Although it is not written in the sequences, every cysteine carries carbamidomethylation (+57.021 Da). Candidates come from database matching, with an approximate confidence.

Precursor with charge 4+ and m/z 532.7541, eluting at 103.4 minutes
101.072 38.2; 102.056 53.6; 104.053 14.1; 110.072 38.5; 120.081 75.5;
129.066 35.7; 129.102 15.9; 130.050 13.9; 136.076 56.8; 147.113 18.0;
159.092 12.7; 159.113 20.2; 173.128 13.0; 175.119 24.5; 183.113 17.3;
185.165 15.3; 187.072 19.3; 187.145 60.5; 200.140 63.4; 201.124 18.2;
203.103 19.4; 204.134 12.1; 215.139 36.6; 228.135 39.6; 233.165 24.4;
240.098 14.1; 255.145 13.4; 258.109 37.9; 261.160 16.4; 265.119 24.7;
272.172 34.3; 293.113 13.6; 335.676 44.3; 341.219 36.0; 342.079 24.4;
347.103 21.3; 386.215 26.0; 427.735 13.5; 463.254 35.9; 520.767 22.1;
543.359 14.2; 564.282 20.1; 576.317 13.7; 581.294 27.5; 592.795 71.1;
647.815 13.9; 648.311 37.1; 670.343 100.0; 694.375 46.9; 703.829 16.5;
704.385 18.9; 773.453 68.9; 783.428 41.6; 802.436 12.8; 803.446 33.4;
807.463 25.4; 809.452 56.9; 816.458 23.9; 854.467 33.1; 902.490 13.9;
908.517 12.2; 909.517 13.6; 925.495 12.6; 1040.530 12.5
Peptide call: NLLCGEEQGSDAALHFNPR
Certainty: 0.99
Mods: only the fixed ones | Formula: C89H138N28O31S | Monoisotopic mass: 2126.9804 Da | Explained intensity: 53% | Bonds covered: 12 of 18 | Organism: Homo sapiens | Measured neutral mass: 2126.987 Da
Peak identities:
  101.07 Imm-Q
  102.06 Imm-E
  110.07 Imm-H
  120.08 Imm-F
  175.12 y1+
  187.07 int. GE
  200.14 a2+
  228.14 b2+
  240.10 int. EQ-H2O
  255.15 y2-NH3+
  258.11 int. EQ
  272.17 y2+
  335.68 y5++
  341.22 b3+
  347.10 int. CGE
  386.22 y3+
  427.74 y7++
  463.25 y8++
  520.77 y9++
  564.28 y10++
  592.80 y11++
  647.82 y12-H2O++
  648.31 y12-NH3++
  670.34 y5+
  783.43 y6+
  854.47 y7+
  925.50 y8+
  1040.53 y9+

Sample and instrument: Sample from Homo sapiens. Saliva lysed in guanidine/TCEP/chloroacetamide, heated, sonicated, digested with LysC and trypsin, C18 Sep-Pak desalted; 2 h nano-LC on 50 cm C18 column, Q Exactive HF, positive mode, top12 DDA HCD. Sample details: material: stimulated saliva; extract: LysC and trypsin digest; method: nano-LC C18 reversed phase, Q Exactive HF, top12 DDA HCD. Peptides were fragmented with HCD.